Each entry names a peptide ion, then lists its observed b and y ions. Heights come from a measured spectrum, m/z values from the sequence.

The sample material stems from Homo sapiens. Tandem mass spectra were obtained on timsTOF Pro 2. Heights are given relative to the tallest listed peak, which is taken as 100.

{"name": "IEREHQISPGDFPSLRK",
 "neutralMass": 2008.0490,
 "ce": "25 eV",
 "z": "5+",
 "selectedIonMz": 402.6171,
 "peak_list": [[300.695, 76, "y5++"], [374.229, 93, "y6++"], [397.201, 100, "b6++"], [399.235, 56, "b3"], [416.298, 58, "y3"], [497.259, 73, "b8++"], [503.330, 60, "y4"], [508.780, 69, "y9++"], [600.383, 77, "y5"], [631.810, 31, "b11++"], [665.337, 61, "b5"], [747.451, 50, "y6"], [793.395, 42, "b6"], [919.500, 59, "y8"], [1147.585, 58, "b10"]]}

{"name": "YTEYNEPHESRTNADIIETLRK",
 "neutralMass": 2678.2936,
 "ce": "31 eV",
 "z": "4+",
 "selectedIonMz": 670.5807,
 "peak_list": [[265.118, 77, "b2"], [394.161, 54, "b3"], [416.298, 65, "y3"], [646.388, 48, "y5"], [671.267, 70, "b5"], [759.472, 96, "y6"], [800.310, 25, "b6"], [823.447, 100, "y14++"], [872.556, 46, "y7"], [891.977, 76, "y15++"], [940.503, 31, "y16++"], [960.922, 74, "b16++"], [987.583, 23, "y8"], [1017.464, 49, "b17++"], [1058.620, 9, "y9"], [1062.046, 59, "y18++"], [1081.985, 71, "b18++"]]}

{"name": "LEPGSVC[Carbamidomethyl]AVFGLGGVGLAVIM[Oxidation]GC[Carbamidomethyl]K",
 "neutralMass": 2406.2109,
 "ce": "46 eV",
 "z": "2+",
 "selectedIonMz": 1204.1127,
 "peak_list": [[484.240, 59, "b5"], [511.200, 100, "y4"], [624.284, 53, "y5"], [723.353, 58, "y6"], [814.376, 58, "b8"], [913.445, 33, "b9"], [964.495, 42, "y9"], [1060.513, 52, "b10"], [1063.564, 48, "y10"], [1120.585, 66, "y11"], [1177.607, 73, "y12"], [1230.619, 48, "b12"], [1290.691, 19, "y13"], [1347.712, 48, "y14"], [1443.730, 61, "b15"], [1664.886, 8, "y17"]]}

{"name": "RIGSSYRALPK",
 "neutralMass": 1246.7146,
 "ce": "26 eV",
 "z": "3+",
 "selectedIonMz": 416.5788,
 "peak_list": [[244.166, 22, "y2"], [327.214, 29, "b3"], [410.725, 63, "b7++"], [414.246, 24, "b4"], [446.243, 64, "b8++"], [461.261, 28, "y8++"], [489.772, 28, "y9++"], [501.278, 11, "b5"], [502.785, 100, "b9++"], [546.314, 31, "y10++"], [551.312, 31, "b10++"], [584.388, 19, "y5"], [664.341, 22, "b6"], [891.480, 27, "b8"], [978.537, 13, "y9"], [1091.621, 11, "y10"]]}

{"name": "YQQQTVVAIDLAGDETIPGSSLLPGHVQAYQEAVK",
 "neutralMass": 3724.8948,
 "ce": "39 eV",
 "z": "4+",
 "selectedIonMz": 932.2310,
 "peak_list": [[292.129, 22, "b2"], [420.188, 3, "b3"], [548.246, 20, "b4"], [574.320, 10, "y5"], [649.294, 21, "b5"], [663.844, 31, "y12++"], [748.362, 42, "b6"], [776.928, 27, "y14++"], [820.444, 22, "y15++"], [847.431, 46, "b7"], [918.468, 18, "b8"], [936.479, 15, "y8"], [940.997, 100, "y18++"], [997.539, 42, "y19++"], [1031.552, 44, "b9"], [1035.547, 16, "y9"], [1048.063, 30, "y20++"], [1112.584, 22, "y21++"], [1146.579, 20, "b10"], [1170.098, 51, "y22++"], [1198.608, 56, "y23++"], [1234.127, 36, "y24++"], [1259.663, 38, "b11"], [1326.680, 10, "y12"], [1330.700, 17, "b12"], [1348.182, 23, "y26++"]]}

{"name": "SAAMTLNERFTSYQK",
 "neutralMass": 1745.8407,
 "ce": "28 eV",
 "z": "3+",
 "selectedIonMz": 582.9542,
 "peak_list": [[230.114, 23, "b3"], [438.235, 30, "y3"], [465.246, 75, "y7++"], [525.267, 47, "y4"], [529.767, 21, "y8++"], [586.788, 69, "y9++"], [643.330, 53, "y10++"], [655.314, 2, "b12++"], [693.854, 47, "y11++"], [759.375, 100, "y12++"], [773.383, 22, "y6"], [794.893, 87, "y13++"], [830.412, 72, "y14++"], [1172.569, 16, "y9"]]}

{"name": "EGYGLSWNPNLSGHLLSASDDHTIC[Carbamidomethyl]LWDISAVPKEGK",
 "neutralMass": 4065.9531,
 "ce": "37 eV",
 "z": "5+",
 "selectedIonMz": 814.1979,
 "peak_list": [[333.177, 13, "y3"], [350.135, 28, "b3"], [407.156, 22, "b4"], [408.235, 23, "y8++"], [461.272, 20, "y4"], [464.777, 22, "y9++"], [520.240, 29, "b5"], [522.290, 24, "y10++"], [558.325, 100, "y5"], [607.272, 36, "b6"], [615.330, 11, "y11++"], [657.393, 48, "y6"], [728.430, 40, "y7"], [751.887, 8, "y13++"], [793.352, 18, "b7"], [808.429, 16, "y14++"], [813.389, 27, "b15++"], [815.462, 45, "y8"], [869.931, 22, "b16++"], [907.394, 4, "b8"], [913.447, 15, "b17++"], [927.483, 14, "y16++"], [928.546, 23, "y9"], [1004.447, 12, "b9"], [1042.510, 14, "y18++"], [1043.573, 30, "y10"], [1049.995, 8, "b20++"], [1107.509, 23, "b21++"], [1121.544, 17, "y20++"], [1165.060, 12, "y21++"], [1176.038, 16, "b22++"], [1221.602, 32, "y22++"], [1229.652, 12, "y11"], [1231.574, 18, "b11"], [1278.144, 18, "y23++"], [1283.104, 13, "b24++"], [1342.737, 4, "y12"], [1363.119, 15, "b25++"], [1375.184, 8, "y25++"], [1418.700, 11, "y26++"], [1419.661, 6, "b26++"], [1580.790, 12, "y29++"]]}

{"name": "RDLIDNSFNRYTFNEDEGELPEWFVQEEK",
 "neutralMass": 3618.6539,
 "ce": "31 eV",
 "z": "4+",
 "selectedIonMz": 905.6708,
 "peak_list": [[276.155, 43, "y2"], [405.198, 23, "y3"], [533.257, 27, "y4"], [596.288, 44, "y9++"], [632.325, 27, "y5"], [652.830, 55, "y10++"], [727.373, 37, "b6"], [745.862, 29, "y12++"], [748.368, 58, "b12++"], [779.393, 27, "y6"], [810.383, 100, "y13++"], [878.924, 38, "b14++"], [943.445, 48, "b15++"], [965.473, 48, "y7"], [1000.958, 34, "b16++"], [1065.480, 44, "b17++"], [1093.990, 46, "b18++"], [1094.515, 13, "y8"], [1158.512, 77, "b19++"], [1191.568, 33, "y9"], [1215.054, 39, "b20++"]]}

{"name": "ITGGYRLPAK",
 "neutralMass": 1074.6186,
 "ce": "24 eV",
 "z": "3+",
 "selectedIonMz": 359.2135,
 "peak_list": [[428.287, 48, "y4"], [431.251, 100, "y8++"], [481.775, 90, "y9++"], [648.346, 12, "b6"], [747.451, 38, "y6"], [804.473, 46, "y7"], [861.494, 57, "y8"]]}

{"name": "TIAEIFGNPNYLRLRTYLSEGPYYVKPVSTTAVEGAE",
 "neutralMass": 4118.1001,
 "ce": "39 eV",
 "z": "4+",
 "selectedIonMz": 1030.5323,
 "peak_list": [[276.119, 96, "y3"], [286.176, 81, "b3"], [405.162, 71, "y4"], [415.219, 75, "b4"], [504.230, 64, "y5"], [528.303, 96, "b5"], [575.267, 69, "y6"], [594.809, 100, "y12++"], [675.371, 36, "b6"], [732.393, 37, "b7"], [1060.516, 50, "y11"], [1188.611, 21, "y12"], [1205.132, 91, "b21++"], [1466.256, 97, "b25++"]]}

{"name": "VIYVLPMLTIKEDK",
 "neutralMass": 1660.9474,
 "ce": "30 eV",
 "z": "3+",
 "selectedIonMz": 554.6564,
 "peak_list": [[262.140, 52, "y2"], [376.223, 64, "b3"], [475.292, 63, "b4"], [519.277, 31, "y4"], [537.797, 100, "y9++"], [588.376, 22, "b5"], [594.339, 71, "y10++"], [632.361, 26, "y5"], [725.405, 53, "y12++"], [733.409, 35, "y6"], [781.947, 38, "y13++"], [846.493, 39, "y7"], [977.534, 43, "y8"], [1074.586, 87, "y9"], [1187.670, 66, "y10"], [1286.739, 29, "y11"]]}

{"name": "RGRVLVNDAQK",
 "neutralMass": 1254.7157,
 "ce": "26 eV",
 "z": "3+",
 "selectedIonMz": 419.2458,
 "peak_list": [[291.695, 11, "b5++"], [341.230, 18, "b6++"], [346.208, 19, "y3"], [394.219, 3, "y7++"], [398.251, 42, "b7++"], [455.764, 100, "b8++"], [461.235, 29, "y4"], [491.283, 46, "b9++"], [555.312, 34, "b10++"], [575.278, 32, "y5"], [674.347, 30, "y6"], [787.431, 22, "y7"], [795.495, 15, "b7"], [910.522, 17, "b8"]]}

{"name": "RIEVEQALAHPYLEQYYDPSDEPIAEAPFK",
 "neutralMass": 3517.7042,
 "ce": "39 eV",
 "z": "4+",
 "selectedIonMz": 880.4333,
 "peak_list": [[391.234, 54, "y3"], [436.747, 46, "y8++"], [462.271, 34, "y4"], [470.267, 34, "b8++"], [574.315, 40, "b10++"], [591.314, 37, "y5"], [627.346, 32, "b5"], [650.825, 91, "y12++"], [662.351, 37, "y6"], [704.373, 39, "b12++"], [708.338, 41, "y13++"], [760.915, 26, "b13++"], [775.435, 44, "y7"], [825.436, 39, "b14++"], [826.442, 56, "b7"], [871.401, 37, "y15++"], [872.488, 100, "y8"], [889.465, 89, "b15++"], [939.526, 22, "b8"], [970.997, 96, "b16++"], [1001.530, 8, "y9"], [1010.563, 22, "b9"], [1052.529, 50, "b17++"], [1056.494, 32, "y18++"], [1110.042, 74, "b18++"], [1116.557, 33, "y10"], [1147.622, 31, "b10"], [1202.084, 42, "b20++"], [1203.589, 15, "y11"], [1259.598, 25, "b21++"], [1300.642, 35, "y12"], [1324.119, 35, "b22++"], [1415.669, 18, "y13"], [1446.690, 18, "y25++"]]}